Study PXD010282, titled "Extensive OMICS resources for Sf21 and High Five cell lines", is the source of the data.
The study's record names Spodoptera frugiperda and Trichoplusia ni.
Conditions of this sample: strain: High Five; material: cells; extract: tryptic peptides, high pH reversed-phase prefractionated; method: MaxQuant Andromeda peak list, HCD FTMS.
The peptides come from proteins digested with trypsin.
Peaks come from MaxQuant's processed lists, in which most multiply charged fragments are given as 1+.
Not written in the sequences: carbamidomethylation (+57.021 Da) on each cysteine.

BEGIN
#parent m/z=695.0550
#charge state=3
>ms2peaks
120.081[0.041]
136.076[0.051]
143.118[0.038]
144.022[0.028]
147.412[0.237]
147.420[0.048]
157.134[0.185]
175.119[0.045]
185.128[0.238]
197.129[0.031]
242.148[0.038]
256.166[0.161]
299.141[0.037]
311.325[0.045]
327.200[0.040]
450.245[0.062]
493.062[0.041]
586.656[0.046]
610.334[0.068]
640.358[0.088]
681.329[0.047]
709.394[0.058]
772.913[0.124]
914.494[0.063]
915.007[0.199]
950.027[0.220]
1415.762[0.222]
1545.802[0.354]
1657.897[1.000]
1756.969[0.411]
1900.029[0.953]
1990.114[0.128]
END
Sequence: AIAAVLEHALHAGRGDAAALR [strong, 90%]
Molecular formula: C90H151N31O26
Share of listed intensity explained: 51%
Backbone bonds with an ion: 7 of 20
From protein: Eukaryotic translation initiation factor 4 gamma 2 (LOC113508571, A0A7E5X4D0)
Location: 422-442
Organism: Trichoplusia ni
Order not shown by the fragments: A1-I2, H8-L20
Peak identities: {"157.13": "a2", "175.12": "y1", "185.13": "b2", "242.15": "internal AAV", "256.17": "b3", "327.20": "b4", "772.91": "y15 2+", "914.49": "y18 2+", "950.03": "y19 2+", "1415.76": "y14", "1657.90": "y16", "1756.97": "y17"}